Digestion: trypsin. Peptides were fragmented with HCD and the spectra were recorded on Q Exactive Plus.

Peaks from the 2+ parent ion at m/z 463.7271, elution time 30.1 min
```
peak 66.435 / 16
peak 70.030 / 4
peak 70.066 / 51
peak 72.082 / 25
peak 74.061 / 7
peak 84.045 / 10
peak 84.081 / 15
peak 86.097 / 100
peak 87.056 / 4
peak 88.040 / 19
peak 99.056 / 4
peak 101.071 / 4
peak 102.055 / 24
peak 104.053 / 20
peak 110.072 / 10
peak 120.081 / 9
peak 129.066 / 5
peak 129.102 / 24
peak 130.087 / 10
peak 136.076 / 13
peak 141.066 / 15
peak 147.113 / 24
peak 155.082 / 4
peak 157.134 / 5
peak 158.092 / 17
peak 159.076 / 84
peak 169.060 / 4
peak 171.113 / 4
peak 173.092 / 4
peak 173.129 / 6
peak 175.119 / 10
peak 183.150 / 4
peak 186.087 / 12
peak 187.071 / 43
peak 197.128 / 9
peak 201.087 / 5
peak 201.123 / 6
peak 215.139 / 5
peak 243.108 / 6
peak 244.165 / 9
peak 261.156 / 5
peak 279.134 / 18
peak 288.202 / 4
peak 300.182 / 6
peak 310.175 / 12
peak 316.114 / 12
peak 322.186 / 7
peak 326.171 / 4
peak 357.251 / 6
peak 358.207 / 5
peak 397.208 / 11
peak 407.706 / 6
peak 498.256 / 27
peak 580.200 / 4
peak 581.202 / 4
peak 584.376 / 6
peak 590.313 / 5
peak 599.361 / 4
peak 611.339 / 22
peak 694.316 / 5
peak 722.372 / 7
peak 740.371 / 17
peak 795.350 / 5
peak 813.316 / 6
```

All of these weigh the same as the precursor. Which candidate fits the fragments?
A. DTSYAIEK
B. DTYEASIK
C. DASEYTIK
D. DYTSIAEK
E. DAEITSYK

The answer is E, DAEITSYK. b and y ions that find a matching peak: 1 for A, 1 for B, 3 for C, 1 for D and 7 for E.

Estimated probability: 99%
Matched peaks: y1 147.113; y2 310.175; y3 397.208; y4 498.256; y5 611.339; b2 187.071; b3 316.114; y1-18 129.102; y1-17 130.087; y6-18 722.372; b2-18 169.060; a1 88.040; a2 159.076; int AE-28 173.092; int IT-18 197.128; int AE 201.087; int IT 215.139; immonium T 74.061; immonium E-18 84.045; immonium K-17 84.081; immonium L/I 86.097; immonium E 102.055; immonium Y 136.076